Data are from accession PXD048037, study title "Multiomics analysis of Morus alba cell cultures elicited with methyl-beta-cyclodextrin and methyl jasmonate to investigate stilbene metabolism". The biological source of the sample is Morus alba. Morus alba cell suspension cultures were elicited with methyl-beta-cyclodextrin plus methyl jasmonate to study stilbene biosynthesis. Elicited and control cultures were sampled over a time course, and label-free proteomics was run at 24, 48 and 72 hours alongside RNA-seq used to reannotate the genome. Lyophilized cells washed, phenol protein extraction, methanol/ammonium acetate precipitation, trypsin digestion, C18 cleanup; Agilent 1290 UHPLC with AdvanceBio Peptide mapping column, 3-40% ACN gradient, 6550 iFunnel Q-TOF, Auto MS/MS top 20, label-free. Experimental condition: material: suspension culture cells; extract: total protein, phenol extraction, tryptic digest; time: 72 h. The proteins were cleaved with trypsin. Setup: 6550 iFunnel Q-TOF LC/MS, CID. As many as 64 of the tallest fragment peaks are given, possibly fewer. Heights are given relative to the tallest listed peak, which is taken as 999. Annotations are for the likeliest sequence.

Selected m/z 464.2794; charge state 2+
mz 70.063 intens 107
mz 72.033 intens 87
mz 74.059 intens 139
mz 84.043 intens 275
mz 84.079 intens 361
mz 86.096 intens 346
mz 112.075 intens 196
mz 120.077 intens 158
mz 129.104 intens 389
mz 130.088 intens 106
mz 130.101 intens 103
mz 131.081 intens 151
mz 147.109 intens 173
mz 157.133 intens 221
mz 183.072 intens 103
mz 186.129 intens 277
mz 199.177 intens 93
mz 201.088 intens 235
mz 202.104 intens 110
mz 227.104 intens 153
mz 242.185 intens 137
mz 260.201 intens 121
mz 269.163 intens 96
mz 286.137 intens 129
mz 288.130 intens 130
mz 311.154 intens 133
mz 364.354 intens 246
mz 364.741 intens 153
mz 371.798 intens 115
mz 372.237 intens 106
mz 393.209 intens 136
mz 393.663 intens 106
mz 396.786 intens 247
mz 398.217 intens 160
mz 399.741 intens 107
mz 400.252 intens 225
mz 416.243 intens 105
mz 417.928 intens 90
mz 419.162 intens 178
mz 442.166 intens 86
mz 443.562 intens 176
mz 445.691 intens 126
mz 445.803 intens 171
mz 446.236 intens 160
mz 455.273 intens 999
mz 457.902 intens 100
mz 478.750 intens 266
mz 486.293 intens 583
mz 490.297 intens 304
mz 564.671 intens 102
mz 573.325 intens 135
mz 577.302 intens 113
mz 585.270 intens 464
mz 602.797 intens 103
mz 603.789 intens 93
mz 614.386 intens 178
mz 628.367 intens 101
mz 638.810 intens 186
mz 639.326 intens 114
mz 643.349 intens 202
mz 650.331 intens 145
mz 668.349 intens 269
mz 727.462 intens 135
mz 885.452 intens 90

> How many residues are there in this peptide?
It has 8 residues.

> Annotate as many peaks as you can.
260.201 y2
486.293 y4
614.386 y5
727.462 y6
201.088 b2
668.349 b6
130.088 y1-NH3
242.185 y2-H2O
455.273 parent-H2O^2
70.063 P immonium
86.096 L/I immonium

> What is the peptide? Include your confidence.
* EALKPELK (confidence 95%)